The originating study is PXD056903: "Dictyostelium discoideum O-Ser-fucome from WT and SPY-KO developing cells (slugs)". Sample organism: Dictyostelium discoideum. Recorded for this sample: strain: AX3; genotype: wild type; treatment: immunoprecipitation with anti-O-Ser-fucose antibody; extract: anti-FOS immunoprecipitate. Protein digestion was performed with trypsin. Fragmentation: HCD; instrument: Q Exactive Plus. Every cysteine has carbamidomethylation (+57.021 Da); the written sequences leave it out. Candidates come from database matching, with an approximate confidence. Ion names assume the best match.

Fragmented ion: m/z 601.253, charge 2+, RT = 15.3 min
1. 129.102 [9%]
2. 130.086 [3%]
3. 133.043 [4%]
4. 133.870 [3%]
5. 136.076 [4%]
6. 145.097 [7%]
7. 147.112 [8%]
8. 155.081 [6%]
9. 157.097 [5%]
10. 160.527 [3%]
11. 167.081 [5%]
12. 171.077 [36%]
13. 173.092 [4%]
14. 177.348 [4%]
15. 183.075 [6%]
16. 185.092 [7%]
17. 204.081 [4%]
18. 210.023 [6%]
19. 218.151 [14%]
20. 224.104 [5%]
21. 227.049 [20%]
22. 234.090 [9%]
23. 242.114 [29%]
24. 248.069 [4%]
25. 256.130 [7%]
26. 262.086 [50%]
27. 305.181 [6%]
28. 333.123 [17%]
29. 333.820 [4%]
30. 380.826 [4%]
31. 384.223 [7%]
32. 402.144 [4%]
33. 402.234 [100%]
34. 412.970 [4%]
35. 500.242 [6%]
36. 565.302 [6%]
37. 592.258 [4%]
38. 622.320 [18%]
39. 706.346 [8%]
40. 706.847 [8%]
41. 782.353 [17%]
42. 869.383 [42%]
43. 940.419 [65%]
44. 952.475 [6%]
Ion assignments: 147.112 y1 +K, 218.151 y2 +A, 305.181 y3 +S, 402.234 y4 +P, 565.302 y5 +Y, 622.320 y6 +G, 782.353 y7 +C, 869.383 y8 +S, 940.419 y9 +A, 262.086 b2 +TC, 333.123 b3 +A, 129.102 y1-H2O, 130.086 y1-NH3, 384.223 y4-H2O, 402.144 b4-H2O, 234.090 a2, 157.097 PS-CO internal, 167.081 PS-H2O internal, 185.092 PS internal, 248.069 SC internal, 256.130 PSA internal, 133.043 imm. C(cam), 136.076 imm. Y
Putative peptide: TCASCGYPSAK
Match probability: 0.99
Lower-ranked matches: none
Mods: only the fixed ones | Theoretical neutral mass: 1200.4903 Da | Backbone bonds with an ion: 9 of 10 | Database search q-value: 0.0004 | Protein match: Large ribosomal subunit protein eL37 (rpl37, Q54MG6) | Taxon: Dictyostelium discoideum | Residues whose order the peaks leave open: T1-C2